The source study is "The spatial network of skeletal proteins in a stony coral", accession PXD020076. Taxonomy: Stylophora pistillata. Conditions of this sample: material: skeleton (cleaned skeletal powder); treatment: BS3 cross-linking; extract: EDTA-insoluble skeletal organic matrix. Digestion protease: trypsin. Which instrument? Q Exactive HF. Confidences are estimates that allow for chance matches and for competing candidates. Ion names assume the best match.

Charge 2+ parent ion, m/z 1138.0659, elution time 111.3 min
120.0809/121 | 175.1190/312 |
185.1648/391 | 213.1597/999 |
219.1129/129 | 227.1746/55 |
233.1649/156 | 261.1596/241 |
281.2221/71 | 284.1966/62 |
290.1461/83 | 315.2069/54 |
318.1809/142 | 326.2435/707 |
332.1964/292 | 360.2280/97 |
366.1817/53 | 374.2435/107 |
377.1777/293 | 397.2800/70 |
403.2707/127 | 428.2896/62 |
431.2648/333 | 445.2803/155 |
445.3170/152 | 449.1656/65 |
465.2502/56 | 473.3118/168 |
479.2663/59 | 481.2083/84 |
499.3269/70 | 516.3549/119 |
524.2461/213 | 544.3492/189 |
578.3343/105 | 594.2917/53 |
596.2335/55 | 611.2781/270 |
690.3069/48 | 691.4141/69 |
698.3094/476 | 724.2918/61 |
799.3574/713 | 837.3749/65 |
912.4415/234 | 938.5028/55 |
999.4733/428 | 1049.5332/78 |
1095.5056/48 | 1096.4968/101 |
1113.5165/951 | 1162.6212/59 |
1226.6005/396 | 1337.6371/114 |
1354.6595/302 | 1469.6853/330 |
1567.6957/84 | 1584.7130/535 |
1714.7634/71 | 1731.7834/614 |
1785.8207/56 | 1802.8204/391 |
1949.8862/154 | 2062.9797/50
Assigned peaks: nothing assigned
Peptide: unassigned
Neutral mass: 2274.117 Da